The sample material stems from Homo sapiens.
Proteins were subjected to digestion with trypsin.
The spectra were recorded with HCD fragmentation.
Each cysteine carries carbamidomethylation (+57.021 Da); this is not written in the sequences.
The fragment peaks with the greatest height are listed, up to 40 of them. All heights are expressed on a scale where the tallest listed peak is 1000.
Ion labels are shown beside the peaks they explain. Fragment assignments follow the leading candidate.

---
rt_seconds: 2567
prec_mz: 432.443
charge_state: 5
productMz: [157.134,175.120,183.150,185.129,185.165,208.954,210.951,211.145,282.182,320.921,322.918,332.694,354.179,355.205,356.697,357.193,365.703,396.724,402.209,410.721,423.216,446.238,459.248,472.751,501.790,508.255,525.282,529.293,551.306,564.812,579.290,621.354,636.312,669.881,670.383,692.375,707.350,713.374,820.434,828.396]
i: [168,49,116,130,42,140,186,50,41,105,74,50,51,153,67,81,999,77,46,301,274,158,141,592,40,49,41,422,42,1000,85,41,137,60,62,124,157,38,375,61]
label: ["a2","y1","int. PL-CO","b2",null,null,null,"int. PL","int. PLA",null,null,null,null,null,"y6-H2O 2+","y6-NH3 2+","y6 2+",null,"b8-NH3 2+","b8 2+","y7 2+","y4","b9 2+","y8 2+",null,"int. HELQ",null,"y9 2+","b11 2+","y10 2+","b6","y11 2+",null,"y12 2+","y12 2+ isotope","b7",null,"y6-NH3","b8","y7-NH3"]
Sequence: LAAGHELQPLAIVDQRPSSR
How sure: 99%
Other candidates: -
Modifications: none
Elemental formula: C93H156N30O29
Monoisotopic mass: 2157.1654 Da
Share of listed intensity explained: 82%
Precursor neutral mass: 2157.179 Da